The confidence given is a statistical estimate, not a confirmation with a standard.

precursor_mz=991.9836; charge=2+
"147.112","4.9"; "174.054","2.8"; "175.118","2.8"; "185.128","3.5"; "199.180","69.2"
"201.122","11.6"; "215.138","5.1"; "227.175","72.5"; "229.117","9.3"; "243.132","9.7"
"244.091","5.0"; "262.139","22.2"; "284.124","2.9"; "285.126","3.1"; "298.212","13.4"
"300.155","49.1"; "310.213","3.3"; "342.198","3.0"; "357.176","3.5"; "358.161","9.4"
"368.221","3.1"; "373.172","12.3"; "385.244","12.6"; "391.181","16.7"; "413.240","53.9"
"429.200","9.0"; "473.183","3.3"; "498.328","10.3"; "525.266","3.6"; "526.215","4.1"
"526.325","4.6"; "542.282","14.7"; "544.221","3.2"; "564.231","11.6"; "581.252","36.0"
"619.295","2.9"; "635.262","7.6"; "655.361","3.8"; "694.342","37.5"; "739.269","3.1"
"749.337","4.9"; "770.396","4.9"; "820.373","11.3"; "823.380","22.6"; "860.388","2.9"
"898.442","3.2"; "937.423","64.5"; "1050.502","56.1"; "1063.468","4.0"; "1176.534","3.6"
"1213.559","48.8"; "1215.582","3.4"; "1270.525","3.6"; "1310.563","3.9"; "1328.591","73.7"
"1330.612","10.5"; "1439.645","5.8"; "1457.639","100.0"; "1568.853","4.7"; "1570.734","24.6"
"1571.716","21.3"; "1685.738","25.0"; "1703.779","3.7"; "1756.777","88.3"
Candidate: ILADLEDYLNELW[Trp->Kynurenin]EDK (90%)
Elemental formula: C89H135N19O32 | Calculated mass: 1981.9521 Da | Bond coverage: 14 of 15 | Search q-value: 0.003 | Observed mass: 1981.953 Da
Fragment assignments: 147.112 = y1 | 185.128 = internal LA | 199.180 = a2 | 201.122 = internal DL-CO | 215.138 = internal LE-CO | 227.175 = b2 | 229.117 = internal DL | 243.132 = internal LE | 244.091 = internal NE | 262.139 = y2 | 298.212 = b3 | 300.155 = internal LAD | 357.176 = internal LNE | 358.161 = internal DLE | 373.172 = y3-H2O | 385.244 = a4 | 391.181 = y3 | 413.240 = b4 | 429.200 = internal ADLE | 473.183 = internal DLED | 498.328 = a5 | 526.325 = b5 | 564.231 = y4-NH3 | 581.252 = y4 | 655.361 = b6 | 694.342 = y5 | 770.396 = b7 | 823.380 = y6 | 937.423 = y7 | 1050.502 = y8 | 1213.559 = y9 | 1328.591 = y10 | 1439.645 = y11-H2O | 1457.639 = y11 | 1570.734 = y12 | 1685.738 = y13 | 1756.777 = y14

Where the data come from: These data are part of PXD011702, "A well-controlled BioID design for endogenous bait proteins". Source species: Homo sapiens. The sample: strain: HCT116; material: cells; treatment: doxorubicin and biotin; dose: doxorubicin 1 µM; biotin 50 µM; time: 24 h; medium: McCoy's 5A with dialyzed FBS; extract: streptavidin enrichment of biotinylated proteins. enzyme=trypsin. Mass spectrometer used: Q Exactive. Note that fragments of known charge are reported as if singly charged.